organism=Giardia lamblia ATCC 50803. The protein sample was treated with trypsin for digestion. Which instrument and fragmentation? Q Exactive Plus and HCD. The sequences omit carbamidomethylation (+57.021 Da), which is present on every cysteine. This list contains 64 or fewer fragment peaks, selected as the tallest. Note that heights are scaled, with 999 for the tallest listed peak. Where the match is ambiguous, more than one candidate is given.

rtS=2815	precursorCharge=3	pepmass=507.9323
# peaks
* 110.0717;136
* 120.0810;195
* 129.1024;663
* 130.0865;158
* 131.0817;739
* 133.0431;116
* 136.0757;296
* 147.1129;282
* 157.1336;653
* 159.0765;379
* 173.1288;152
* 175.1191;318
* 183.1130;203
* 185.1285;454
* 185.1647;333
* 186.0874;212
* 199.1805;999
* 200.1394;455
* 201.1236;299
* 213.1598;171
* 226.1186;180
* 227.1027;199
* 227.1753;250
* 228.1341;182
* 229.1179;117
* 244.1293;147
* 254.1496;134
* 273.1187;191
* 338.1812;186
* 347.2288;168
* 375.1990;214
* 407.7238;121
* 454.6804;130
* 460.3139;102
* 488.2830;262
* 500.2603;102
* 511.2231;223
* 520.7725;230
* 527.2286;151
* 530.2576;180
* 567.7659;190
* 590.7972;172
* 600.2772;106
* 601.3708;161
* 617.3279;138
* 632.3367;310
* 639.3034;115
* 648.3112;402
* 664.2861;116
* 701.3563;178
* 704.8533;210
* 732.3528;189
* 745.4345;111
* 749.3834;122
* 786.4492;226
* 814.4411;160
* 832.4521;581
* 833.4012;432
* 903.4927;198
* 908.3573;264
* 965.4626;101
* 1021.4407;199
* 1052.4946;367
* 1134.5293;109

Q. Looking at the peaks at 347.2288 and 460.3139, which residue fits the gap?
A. A residue mass of 113.0841, that of leucine or isoleucine (L/I), matches the observed gap of 113.0851.

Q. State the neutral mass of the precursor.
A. 1520.775 Da, which is the difference m/z − 1.00728 multiplied by 3.

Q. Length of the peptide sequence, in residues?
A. A total of 13 residues.

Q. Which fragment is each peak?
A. 129.1024 y1-18 | 130.0865 y1-17 | 133.0431 Imm-C(cam) | 147.1129 y1 | 199.1805 a2 | 227.1753 b2 | 347.2288 y3 | 375.1990 y6(2+) | 460.3139 y4 | 590.7972 y10(2+) | 639.3034 y11-18(2+) | 648.3112 y11(2+) | 704.8533 y12(2+) | 732.3528 y6-17 | 749.3834 y6 | 833.4012 y7-17 | 965.4626 y8 | 1052.4946 y9

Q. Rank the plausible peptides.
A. LIDKSDTCELSLK
Confidence in the match: 0.99
Probably co-isolated: SANILIDEHGYCK/3 at m/z 507.24, with 159.0765 b2 | 273.1187 b3 | 527.2286 y4 | 664.2861 y5 | 908.3573 y7 | 1021.4407 y8 | 1134.5293 y9